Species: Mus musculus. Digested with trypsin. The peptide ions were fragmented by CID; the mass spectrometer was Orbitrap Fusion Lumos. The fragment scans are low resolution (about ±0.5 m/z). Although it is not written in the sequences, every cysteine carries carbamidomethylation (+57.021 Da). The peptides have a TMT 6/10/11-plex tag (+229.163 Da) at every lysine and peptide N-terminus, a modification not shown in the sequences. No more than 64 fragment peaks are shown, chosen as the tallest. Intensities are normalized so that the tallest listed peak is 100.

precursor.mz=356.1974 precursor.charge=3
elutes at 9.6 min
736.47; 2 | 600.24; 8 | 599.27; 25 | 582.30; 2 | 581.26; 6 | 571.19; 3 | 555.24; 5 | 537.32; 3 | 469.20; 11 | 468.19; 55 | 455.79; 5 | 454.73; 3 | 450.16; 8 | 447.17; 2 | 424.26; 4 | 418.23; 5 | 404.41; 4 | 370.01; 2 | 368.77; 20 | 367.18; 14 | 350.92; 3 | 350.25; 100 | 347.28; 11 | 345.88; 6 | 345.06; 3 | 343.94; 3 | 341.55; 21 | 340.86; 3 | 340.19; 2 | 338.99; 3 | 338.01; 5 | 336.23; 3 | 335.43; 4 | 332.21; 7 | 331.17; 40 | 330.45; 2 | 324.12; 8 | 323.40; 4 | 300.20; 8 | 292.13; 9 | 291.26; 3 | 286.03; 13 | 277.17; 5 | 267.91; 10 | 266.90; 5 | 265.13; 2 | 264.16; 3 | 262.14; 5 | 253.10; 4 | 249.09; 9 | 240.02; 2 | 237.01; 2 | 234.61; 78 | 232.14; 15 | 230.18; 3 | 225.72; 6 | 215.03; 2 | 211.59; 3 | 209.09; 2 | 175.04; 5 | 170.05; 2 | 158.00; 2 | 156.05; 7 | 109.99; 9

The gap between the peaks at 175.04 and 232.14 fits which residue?
Observed 57.10, residue mass 57.02, matched to glycine (G).

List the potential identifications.
HTMHVGR, confident

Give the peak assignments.
y1 175.04, y2 232.14, y3 331.17, b1 367.18, b4^2 368.77, b5^2 418.23, b2-18 450.16, y4^2 or b2^2 234.61, y5^2 or b3^2 300.20, y4 or b2 468.19, y5 or b3 599.27, parent-18^3 350.25, Imm-H 109.99

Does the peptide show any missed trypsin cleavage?
No missed sites.

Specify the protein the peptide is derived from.
Cdc42 effector protein 4 (Cdc42ep4, Q9JM96), residues 36 to 42 (other genes whose proteins hold it: 1).

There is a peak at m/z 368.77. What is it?
m/z 368.77, ion b4^2, the first 4 residues (HTMH), charge 2+.